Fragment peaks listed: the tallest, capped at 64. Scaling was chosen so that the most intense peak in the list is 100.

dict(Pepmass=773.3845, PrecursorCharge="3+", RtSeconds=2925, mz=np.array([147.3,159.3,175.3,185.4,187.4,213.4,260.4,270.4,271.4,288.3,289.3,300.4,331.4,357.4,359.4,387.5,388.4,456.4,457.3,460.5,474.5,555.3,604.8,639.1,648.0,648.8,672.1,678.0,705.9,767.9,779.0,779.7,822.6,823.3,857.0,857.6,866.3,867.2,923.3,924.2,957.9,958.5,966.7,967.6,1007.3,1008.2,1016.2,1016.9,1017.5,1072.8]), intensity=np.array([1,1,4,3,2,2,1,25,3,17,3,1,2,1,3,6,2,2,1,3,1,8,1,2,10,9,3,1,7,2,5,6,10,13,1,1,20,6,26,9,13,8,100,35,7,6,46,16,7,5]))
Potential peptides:
1) SSIVSNSSFDSVPVSLHDERR	firm, 99%
Modified residues: none
Share of listed intensity explained: 57%
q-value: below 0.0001
Species: Mus musculus
Measured neutral mass: 2317.132 Da
Assignments: 288.3 b3 or y4++; 387.5 b4; 388.4 b4 iso1; 460.5 y3; 555.3 y9++; 648.0 y11++; 779.0 y13++; 822.6 y14++; 866.3 y15++; 923.3 y16++; 957.9 y17-H2O++ or y17-NH3++; 966.7 y17++; 1016.2 y18++

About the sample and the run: The sample comes from Mus musculus. Protease used: trypsin. Measured on Orbitrap Fusion (HCD). Fragment tolerance: 0.5 m/z.